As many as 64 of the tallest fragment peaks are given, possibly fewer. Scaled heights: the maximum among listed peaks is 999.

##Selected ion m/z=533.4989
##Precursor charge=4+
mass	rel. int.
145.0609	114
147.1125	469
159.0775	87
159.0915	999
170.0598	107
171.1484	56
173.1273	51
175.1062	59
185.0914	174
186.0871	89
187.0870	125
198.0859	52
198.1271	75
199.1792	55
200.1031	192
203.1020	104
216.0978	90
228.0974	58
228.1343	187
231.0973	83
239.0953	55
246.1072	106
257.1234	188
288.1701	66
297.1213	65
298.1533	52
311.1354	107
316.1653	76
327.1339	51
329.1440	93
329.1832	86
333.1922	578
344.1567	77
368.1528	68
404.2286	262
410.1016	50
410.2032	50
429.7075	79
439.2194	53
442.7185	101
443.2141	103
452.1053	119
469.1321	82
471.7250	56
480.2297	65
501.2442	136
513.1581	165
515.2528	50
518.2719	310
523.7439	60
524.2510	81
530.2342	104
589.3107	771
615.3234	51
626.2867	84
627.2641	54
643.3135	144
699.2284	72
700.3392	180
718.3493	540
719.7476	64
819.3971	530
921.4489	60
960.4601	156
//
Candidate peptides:
#1 M(+15.99)VSSLPSTADPSHQTM(+15.99)PANK, probable, 85%
Modifications: oxidation on M1 and oxidation on M16
Chemical formula: C87H143N25O33S2
Monoisotopic mass: 2129.9722 Da
Precursor error: -2.7 ppm
Explained intensity: 19%
Bond coverage: 5 of 19
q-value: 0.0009
Protein's organism: Homo sapiens
Measured neutral mass: 2129.966 Da
Peak identities:
- 147.1125: y1
- 471.7250: y8²⁺
- 515.2528: y9²⁺
- 700.3392: b7-H2O
- 718.3493: b7
- 819.3971: b8

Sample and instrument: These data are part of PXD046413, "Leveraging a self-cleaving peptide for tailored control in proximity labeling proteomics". Organism(s): Homo sapiens. Recorded for this sample: material: cells; extract: streptavidin pull-down of biotinylated proteins. The proteins underwent trypsin digestion. For these measurements the instrument was Q Exactive HF. Peaks come from MaxQuant's processed lists, in which most multiply charged fragments are given as 1+.